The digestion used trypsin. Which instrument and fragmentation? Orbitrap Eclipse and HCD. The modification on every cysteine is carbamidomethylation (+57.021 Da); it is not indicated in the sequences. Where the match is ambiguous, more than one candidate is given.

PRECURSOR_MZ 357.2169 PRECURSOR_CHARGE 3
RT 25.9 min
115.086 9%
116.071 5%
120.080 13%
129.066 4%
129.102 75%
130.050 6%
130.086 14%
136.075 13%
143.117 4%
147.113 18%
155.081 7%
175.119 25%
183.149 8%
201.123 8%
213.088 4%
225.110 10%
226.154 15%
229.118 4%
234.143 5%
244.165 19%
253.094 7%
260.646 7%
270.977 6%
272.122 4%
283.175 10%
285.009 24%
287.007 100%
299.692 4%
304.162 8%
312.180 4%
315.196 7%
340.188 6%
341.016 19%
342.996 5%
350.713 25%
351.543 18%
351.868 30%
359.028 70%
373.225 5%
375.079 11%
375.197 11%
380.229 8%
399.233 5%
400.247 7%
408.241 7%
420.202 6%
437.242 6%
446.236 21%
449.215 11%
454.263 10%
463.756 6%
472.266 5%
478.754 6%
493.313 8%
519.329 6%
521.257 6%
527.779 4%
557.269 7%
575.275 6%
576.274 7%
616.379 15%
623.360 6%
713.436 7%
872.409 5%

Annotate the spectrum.
120.080: imm(F), 129.102: y1-H2O, 130.086: y1-NH3, 147.113: y1, 244.165: y2, 340.188: b3-NH3, 351.543: parent-NH3^3, 437.242: b4-NH3, 454.263: b4, 519.329: y4, 616.379: y5, 713.436: y6

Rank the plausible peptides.
KVEPPFKPK
Match confidence: 0.99
Further peaks fit a co-eluting peptide: KPGPLEAAER, 3+, precursor 356.53. Ions: 175.119: y1, 226.154: b2, 283.175: b3, 304.162: y2, 375.197: y3, 380.229: b4, 446.236: y4, 493.313: b5, 575.275: y5